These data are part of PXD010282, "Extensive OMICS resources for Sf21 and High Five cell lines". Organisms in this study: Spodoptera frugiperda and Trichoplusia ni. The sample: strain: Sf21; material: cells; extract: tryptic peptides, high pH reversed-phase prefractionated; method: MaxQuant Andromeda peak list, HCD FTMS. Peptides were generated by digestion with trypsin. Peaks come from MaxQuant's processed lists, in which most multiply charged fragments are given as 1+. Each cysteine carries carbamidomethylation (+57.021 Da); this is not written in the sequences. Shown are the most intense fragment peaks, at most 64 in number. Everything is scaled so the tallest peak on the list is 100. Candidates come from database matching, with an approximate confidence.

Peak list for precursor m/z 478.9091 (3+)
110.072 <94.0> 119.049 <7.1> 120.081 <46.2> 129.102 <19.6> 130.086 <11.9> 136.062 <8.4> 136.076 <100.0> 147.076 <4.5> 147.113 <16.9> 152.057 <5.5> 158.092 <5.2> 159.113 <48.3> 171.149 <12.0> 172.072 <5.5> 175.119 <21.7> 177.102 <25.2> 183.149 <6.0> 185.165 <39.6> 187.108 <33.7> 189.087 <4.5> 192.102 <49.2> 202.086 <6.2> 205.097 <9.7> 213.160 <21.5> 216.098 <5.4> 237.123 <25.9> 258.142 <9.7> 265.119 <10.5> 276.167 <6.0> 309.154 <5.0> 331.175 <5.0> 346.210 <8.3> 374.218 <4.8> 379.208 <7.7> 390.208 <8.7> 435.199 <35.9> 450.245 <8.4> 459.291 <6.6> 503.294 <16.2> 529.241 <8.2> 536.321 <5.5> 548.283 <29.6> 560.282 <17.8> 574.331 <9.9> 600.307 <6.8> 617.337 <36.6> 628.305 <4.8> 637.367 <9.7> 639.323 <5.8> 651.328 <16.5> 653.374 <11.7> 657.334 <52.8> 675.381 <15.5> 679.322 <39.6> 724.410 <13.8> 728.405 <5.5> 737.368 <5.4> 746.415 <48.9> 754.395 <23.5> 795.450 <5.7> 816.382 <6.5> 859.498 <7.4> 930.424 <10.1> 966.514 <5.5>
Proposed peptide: YTGFGNAAGHLAQK, 99%
Mods: none | Molecular formula: C64H95N19O19 | Theoretical neutral mass: 1433.7052 Da | Precursor error: +0.2 ppm | Share of listed intensity explained: 34% | Cleavages seen: 8 of 13 | Neutral mass: 1433.705 Da
Ion assignments: [(136.08, "imm Y"), (110.07, "imm H"), (120.08, "imm F"), (237.12, "a2+"), (129.10, "y1-H2O+"), (147.11, "y1+"), (724.41, "y7+"), (130.09, "y1-NH3+"), (653.37, "y6+"), (265.12, "b2+"), (258.14, "y2-NH3+"), (450.25, "internal-HLAQ"), (346.21, "y3+"), (379.21, "internal-AGHL"), (459.29, "y4+"), (795.45, "y8+"), (966.51, "y10+")]